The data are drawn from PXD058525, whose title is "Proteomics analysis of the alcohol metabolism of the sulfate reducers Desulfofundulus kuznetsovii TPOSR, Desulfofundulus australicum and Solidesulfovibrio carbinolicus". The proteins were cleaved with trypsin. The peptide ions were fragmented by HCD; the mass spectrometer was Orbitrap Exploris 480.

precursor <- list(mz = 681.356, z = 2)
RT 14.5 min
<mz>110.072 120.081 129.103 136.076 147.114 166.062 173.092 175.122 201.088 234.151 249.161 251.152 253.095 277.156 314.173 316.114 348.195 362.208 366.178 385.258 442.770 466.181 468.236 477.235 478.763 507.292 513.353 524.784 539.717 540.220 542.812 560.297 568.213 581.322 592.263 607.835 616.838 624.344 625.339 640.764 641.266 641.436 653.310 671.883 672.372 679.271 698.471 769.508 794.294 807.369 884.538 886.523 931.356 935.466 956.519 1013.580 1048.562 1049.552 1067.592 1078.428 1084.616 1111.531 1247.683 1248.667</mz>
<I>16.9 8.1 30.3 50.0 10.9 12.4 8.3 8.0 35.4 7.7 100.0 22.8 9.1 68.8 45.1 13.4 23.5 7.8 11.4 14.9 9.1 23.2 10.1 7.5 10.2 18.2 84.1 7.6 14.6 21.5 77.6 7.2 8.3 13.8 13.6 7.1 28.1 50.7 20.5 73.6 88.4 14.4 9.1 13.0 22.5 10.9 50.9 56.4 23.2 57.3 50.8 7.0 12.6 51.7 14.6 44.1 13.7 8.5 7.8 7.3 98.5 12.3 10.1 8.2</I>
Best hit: AELIKGEMQGASK
ID confidence: 0.90
Monoisotopic mass: 1360.7021 Da | Intensity explained: 17% | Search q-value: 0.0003 | Neutral mass: 1360.697 Da
Peak identities: 129.103 -> y1-H2O, 147.114 -> y1, 173.092 -> a2, 201.088 -> b2, 314.173 -> b3, 362.208 -> y4, 468.236 -> y9++, 524.784 -> y10++, 581.322 -> y11++, 807.369 -> y8, 935.466 -> y9, 1048.562 -> y10